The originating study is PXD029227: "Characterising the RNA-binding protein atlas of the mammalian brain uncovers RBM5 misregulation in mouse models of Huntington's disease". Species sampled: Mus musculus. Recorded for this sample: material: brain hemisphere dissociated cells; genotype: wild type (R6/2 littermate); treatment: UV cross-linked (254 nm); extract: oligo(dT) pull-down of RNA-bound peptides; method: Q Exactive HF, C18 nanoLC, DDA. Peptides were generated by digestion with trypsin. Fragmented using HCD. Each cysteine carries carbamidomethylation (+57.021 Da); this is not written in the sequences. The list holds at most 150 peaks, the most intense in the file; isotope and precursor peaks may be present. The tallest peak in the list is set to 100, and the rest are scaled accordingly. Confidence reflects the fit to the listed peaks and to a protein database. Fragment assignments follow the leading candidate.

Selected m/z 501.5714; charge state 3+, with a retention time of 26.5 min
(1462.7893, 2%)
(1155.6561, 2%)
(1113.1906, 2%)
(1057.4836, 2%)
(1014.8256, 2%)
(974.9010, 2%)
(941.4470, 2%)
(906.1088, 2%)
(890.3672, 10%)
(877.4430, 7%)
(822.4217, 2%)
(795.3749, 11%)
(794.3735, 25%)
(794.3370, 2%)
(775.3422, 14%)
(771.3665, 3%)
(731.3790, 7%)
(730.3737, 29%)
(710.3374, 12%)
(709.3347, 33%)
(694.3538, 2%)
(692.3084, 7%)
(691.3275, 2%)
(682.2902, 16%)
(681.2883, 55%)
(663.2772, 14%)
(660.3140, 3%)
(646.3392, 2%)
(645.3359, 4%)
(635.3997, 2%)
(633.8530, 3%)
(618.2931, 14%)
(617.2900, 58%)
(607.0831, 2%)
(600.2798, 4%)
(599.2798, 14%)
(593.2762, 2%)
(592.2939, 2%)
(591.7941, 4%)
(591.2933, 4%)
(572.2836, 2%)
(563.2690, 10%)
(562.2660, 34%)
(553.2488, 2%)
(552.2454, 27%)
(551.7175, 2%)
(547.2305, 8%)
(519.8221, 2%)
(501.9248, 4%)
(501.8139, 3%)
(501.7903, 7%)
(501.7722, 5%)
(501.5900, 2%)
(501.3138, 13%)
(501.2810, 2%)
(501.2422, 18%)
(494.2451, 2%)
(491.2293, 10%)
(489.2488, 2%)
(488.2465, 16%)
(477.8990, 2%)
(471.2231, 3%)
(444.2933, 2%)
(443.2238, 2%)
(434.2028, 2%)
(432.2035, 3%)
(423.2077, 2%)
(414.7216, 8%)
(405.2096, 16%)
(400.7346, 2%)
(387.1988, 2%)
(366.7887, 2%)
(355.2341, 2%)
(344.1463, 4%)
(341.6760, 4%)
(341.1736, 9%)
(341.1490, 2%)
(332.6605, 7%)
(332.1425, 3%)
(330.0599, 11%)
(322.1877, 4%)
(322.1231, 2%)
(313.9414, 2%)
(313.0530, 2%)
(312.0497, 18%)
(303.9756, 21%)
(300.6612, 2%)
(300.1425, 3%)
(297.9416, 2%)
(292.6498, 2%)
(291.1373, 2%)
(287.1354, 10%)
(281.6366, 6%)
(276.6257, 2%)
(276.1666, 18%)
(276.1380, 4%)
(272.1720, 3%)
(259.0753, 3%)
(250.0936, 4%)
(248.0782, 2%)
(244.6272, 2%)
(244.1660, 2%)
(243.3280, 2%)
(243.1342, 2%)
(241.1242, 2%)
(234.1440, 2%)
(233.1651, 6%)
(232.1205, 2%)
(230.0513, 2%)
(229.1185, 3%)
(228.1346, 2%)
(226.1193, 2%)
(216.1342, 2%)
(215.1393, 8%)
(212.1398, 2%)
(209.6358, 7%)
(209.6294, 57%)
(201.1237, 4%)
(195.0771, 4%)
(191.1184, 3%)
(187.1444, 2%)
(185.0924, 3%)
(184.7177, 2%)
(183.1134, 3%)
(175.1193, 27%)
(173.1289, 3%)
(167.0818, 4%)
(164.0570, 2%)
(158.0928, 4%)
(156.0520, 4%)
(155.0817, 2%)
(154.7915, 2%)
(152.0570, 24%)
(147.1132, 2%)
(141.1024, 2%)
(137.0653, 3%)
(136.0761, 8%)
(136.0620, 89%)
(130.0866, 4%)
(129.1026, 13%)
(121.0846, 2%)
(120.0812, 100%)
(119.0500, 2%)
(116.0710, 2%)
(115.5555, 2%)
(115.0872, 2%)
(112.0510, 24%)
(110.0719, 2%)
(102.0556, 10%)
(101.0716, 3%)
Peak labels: 175.1193 is y1 +R; 276.1666 is y2 +T; 405.2096 is y3 +E; 552.2454 is y4 +M[Oxidation]; 276.6257 is y4 2+; 681.2883 is y5 +E; 341.1490 is y5 2+; 794.3735 is y6 +I; 941.4470 is y7 +F; 471.2231 is y7 2+; 276.1380 is b2 +M[Oxidation]K; 491.2293 is b4 +SQ; 562.2660 is b5 +A; 281.6366 is b5 2+; 709.3347 is b6 +F; 822.4217 is b7 +I; 158.0928 is y1-NH3; 387.1988 is y3-H2O; 488.2465 is y4-CH4SO; 244.6272 is y4-CH4SO 2+; 617.2900 is y5-CH4SO; 663.2772 is y5-H2O; 332.1425 is y5-H2O 2+; 730.3737 is y6-CH4SO; 877.4430 is y7-CH4SO; 212.1398 is b2-CH4SO; 645.3359 is b6-CH4SO; 691.3275 is b6-H2O; 692.3084 is b6-NH3; 287.1354 is SQA internal; 434.2028 is SQAF internal; 101.0716 is imm. Q; 102.0556 is imm. E; 120.0812 is imm. F; 121.0846 is imm. F 13C; 489.2488 is y4-CH4SO 13C; 553.2488 is y4 13C; 563.2690 is b5 13C; 618.2931 is y5-CH4SO 13C; 646.3392 is b6-CH4SO 13C; 682.2902 is y5 13C; 710.3374 is b6 13C; 731.3790 is y6-CH4SO 13C; 795.3749 is y6 13C
Proposed sequence: M[Oxidation]KSQAFIEM[Oxidation]ETR, probability 99%
Chemical formula: C62H103N17O22S2
Calculated monoisotopic mass: 1501.6905 Da
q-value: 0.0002
Residues the ladder does not order: M1-K2, S3-Q4